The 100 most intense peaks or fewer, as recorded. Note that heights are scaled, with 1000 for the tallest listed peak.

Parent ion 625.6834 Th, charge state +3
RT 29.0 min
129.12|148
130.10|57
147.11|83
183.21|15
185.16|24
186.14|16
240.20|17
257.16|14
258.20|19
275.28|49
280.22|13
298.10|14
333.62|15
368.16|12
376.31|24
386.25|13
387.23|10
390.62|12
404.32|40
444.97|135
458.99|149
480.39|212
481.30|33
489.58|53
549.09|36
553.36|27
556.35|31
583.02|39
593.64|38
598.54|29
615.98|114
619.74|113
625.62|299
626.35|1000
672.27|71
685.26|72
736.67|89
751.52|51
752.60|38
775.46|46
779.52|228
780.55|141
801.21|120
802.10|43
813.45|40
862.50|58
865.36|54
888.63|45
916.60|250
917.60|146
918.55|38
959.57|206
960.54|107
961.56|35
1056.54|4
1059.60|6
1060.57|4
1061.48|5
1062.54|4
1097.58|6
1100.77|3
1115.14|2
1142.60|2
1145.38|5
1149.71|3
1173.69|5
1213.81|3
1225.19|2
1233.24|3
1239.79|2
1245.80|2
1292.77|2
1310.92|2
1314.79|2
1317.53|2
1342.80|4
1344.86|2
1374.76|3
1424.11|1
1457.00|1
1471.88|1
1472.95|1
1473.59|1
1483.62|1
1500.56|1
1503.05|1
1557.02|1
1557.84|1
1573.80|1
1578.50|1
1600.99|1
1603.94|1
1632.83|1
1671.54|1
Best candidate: PLARDLLHPSLEEEKK
Estimated probability: 99%
Alternatives: -
Modifications: none
Molecular formula: C83H139N23O26
Calculated monoisotopic mass: 1874.0262 Da
Error: +1.2 ppm
Explained intensity: 54%
Bonds covered: 11 of 15
Taxon: Homo sapiens
Measured neutral mass: 1874.028 Da
Fragment assignments: y1 (147.11), y2 (275.28), y3 (404.32), y6 (775.46), y7 (862.50), y8 (959.57), y8^2 (480.39), y9^2 (549.09), y15^3 (593.64), b5 (553.36), b6^2 (333.62), b7 (779.52), b7^2 (390.62), b8 (916.60), b8^2 (458.99), b12 (1342.80), b12^2 (672.27), b13 (1471.88), b13^2 (736.67), b14^2 (801.21), b15^2 (865.36), y1-H2O (129.12), y2-H2O (257.16), y2-NH3 (258.20), y3-H2O (386.25), b11-H2O^2 (598.54), a2 (183.21), a7 (751.52), a8 (888.63), precursor-H2O^3 (619.74), b7 13C (780.55), b8 13C (917.60), y8 13C (960.54)

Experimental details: The sample was taken from Homo sapiens. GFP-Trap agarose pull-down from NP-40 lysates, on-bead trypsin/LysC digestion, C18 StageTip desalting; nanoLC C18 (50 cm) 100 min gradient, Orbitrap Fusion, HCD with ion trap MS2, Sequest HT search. Sample conditions: strain: HEK293T; material: cells; extract: GFP-Trap immunoprecipitate, on-bead tryptic digest. The digestion used trypsin. The mass spectrometer used was Orbitrap Fusion, with HCD as the fragmentation method. Expect fragment mass errors of up to 0.5 m/z.